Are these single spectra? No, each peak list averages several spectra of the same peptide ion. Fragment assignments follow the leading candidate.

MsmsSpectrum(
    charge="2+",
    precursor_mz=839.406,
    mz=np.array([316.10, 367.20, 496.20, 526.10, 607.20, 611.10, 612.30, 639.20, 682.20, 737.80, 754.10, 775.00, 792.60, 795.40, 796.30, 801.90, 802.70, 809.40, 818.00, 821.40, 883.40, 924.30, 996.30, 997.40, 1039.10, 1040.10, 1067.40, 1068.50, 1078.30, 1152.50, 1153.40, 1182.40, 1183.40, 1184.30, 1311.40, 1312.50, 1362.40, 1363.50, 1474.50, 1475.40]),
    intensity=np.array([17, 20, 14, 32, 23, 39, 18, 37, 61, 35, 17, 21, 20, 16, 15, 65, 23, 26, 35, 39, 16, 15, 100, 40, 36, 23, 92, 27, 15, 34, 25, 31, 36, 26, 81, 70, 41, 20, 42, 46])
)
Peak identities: 367.20: y3 +YQG; 496.20: y4 +E; 611.10: y5 +D; 682.20: y6 +A; 795.40: y7 +I; 924.30: y8 +E; 1039.10: y9 +D; 1152.50: y10 +L; 1362.40: y12 +PI; 316.10: b3 +MIA; 526.10: b5 +PI; 639.20: b6 +L; 754.10: b7 +D; 883.40: b8 +E; 996.30: b9 +I; 1067.40: b10 +A; 1182.40: b11 +D; 1311.40: b12 +E; 1474.50: b13 +Y; 997.40: b9 isotope; 1040.10: y9 isotope; 1068.50: b10 isotope; 1153.40: y10 isotope; 1312.50: b12 isotope; 1363.50: y12 isotope; 1475.40: b13 isotope
Call: MIAPILDEIADEYQG, probability 99%
Theoretical neutral mass: 1676.7967 Da | Intensity explained: 71% | Bond coverage: 10 of 14 | Source protein: Thioredoxin 1 (trxA, P0AA25)

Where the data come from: The sample derives from Escherichia coli. Fragmentation was carried out by CID. Fragments were measured at unit resolution, so match them within 0.5 m/z.